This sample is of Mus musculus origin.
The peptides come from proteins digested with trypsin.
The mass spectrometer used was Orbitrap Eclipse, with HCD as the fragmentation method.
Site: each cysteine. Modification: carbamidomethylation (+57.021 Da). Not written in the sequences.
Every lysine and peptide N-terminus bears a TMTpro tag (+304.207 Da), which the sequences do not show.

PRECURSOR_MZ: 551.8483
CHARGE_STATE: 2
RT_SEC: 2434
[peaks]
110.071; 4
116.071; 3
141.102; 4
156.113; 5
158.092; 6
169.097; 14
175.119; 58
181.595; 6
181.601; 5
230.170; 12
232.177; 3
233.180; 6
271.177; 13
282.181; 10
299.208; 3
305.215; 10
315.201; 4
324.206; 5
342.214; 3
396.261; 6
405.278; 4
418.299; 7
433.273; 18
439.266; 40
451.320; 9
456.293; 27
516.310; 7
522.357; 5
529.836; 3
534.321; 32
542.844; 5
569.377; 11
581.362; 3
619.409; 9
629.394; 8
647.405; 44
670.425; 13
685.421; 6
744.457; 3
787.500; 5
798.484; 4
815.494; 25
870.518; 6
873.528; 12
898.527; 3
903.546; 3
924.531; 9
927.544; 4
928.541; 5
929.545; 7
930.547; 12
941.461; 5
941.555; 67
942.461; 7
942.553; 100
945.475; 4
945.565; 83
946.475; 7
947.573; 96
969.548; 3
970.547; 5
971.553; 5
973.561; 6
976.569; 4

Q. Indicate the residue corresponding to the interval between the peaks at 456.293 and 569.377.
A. The residue mass of leucine or isoleucine (L/I) is 113.084, which matches the gap of 113.084.

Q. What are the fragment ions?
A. 158.092 is y1-17 | 175.119 is y1 | 271.177 is y2-17 | 282.181 is int(LPA) | 305.215 is intact tag | 342.214 is y3-17 | 405.278 is a1 | 433.273 is b1 | 439.266 is y4-17 | 456.293 is y4 | 516.310 is b2-18 | 534.321 is b2 | 542.844 is p-18^2+ | 569.377 is y5 | 619.409 is a3 | 629.394 is b3-18 | 647.405 is b3 | 670.425 is y6 | 744.457 is b4 | 787.500 is a5 | 815.494 is b5

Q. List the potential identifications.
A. QTLPAIR - almost certain, 99%

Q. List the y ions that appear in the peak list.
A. y1, y4, y5 and y6.

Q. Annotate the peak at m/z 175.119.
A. The identity of the m/z 175.119 peak is y1: the last residue (R), charge 1+.

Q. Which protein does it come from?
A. Formimidoyltransferase-cyclodeaminase (Ftcd, Q91XD4), residues 136 to 142.

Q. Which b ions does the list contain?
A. b1, b2, b3, b4 and b5.